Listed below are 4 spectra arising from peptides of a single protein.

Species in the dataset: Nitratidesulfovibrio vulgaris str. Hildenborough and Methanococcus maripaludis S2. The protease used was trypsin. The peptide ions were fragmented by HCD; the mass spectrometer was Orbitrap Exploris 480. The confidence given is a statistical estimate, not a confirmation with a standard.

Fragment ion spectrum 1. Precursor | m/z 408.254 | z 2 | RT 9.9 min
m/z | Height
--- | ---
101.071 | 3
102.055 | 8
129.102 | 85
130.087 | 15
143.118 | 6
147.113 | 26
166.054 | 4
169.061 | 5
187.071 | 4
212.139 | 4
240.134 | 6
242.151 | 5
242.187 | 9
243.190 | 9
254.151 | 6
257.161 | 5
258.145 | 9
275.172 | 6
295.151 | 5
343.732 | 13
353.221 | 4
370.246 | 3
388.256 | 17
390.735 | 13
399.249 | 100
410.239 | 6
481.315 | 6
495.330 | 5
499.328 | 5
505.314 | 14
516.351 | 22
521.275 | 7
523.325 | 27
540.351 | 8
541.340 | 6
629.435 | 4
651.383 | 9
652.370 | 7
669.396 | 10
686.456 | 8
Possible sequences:
1) EGIKLQK (very high)
Assigned peaks: 147.113 is y1; 275.172 is y2; 388.256 is y3; 516.351 is y4; 629.435 is y5; 686.456 is y6; 343.732 is y6++; 187.071 is b2; 541.340 is b5; 669.396 is b6; 129.102 is y1-H2O; 130.087 is y1-NH3; 257.161 is y2-H2O; 258.145 is y2-NH3; 370.246 is y3-H2O; 499.328 is y4-NH3; 169.061 is b2-H2O; 410.239 is b4-H2O; 523.325 is b5-H2O; 651.383 is b6-H2O; 652.370 is b6-NH3; 102.055 is a1; 399.249 is prec-H2O++; 242.151 is internal-LQ; 242.187 is internal-IK; 101.071 is immonium Q

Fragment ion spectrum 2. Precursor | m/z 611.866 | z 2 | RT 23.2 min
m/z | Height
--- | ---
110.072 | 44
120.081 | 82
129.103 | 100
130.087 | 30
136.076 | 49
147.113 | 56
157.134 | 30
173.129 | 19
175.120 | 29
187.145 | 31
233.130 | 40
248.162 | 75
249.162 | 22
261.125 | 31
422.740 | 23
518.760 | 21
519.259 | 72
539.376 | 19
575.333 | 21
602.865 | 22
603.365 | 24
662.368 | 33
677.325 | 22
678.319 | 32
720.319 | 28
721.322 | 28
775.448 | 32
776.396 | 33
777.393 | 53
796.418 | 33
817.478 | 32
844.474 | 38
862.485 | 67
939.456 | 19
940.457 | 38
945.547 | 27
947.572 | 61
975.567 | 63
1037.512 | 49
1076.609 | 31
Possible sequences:
1) RAAYLSISITK (very high)
Assigned peaks: 147.113 is y1; 248.162 is y2; 575.333 is b5; 662.368 is b6; 775.448 is b7; 862.485 is b8; 975.567 is b9; 1076.609 is b10; 129.103 is y1-H2O; 130.087 is y1-NH3; 844.474 is b8-H2O; 422.740 is b8-H2O++; 947.572 is a9; 602.865 is prec-H2O++; 136.076 is immonium Y; 603.365 is prec-H2O++ iso1

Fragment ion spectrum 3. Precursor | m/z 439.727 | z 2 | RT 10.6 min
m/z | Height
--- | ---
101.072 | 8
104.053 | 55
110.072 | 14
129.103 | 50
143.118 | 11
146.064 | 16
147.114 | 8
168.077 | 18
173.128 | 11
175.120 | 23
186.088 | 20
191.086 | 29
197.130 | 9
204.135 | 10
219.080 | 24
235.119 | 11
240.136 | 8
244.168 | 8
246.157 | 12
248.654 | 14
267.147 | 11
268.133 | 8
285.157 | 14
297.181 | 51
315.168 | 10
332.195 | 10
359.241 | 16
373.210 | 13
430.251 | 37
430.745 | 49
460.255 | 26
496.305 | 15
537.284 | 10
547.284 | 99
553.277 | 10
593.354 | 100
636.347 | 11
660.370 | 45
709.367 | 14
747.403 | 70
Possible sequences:
1) MSISGAQGK (very high)
Assigned peaks: 147.114 is y1; 204.135 is y2; 332.195 is y3; 460.255 is y5; 547.284 is y6; 660.370 is y7; 747.403 is y8; 219.080 is b2; 129.103 is y1-H2O; 315.168 is y3-NH3; 191.086 is a2; 101.072 is immonium Q; 104.053 is immonium M
Probably mixed in: QGVPHIAR (2+, m/z 439.26): 175.120 is y1; 186.088 is b2; 246.157 is y2; 285.157 is b3; 359.241 is y3; 496.305 is y4; 593.354 is y5

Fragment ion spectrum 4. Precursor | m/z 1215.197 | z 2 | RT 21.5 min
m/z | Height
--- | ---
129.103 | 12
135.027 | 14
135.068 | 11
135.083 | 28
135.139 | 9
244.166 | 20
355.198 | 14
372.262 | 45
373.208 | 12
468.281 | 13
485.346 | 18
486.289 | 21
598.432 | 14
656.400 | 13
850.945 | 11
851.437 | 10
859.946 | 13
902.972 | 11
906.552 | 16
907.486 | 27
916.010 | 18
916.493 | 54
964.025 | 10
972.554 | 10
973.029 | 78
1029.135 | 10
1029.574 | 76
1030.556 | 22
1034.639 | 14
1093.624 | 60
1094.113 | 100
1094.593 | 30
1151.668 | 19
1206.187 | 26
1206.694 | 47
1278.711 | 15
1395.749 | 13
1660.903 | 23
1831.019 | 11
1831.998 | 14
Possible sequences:
1) TASILIGIHKEDEHSSIIIKPK (very high)
Assigned peaks: 244.166 is y2; 372.262 is y3; 485.346 is y4; 598.432 is y5; 1151.668 is y10; 1395.749 is y12; 1660.903 is y14; 1831.019 is y16; 916.010 is y16++; 972.554 is y17++; 373.208 is b4; 486.289 is b5; 656.400 is b7; 906.552 is b9; 1034.639 is b10; 1278.711 is b12; 859.946 is b16++; 916.493 is b17++; 973.029 is b18++; 1029.574 is b19++; 1093.624 is b20++; 129.103 is y1-H2O; 355.198 is b4-H2O; 468.281 is b5-H2O; 850.945 is b16-H2O++; 851.437 is b16-NH3++; 907.486 is b17-H2O++; 964.025 is b18-H2O++; 1206.187 is prec-H2O++; 1206.694 is prec-NH3++

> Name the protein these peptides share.
Uncharacterized protein (MMP0335, Q6M0D6, Methanococcus maripaludis).

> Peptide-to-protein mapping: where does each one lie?
MSISGAQGK (1-9), EGIKLQK (66-72), TASILIGIHKEDEHSSIIIKPK (98-119), RAAYLSISITK (120-130).

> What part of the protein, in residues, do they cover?
The peptides cover 49 of the 137 residues, i.e. 36%.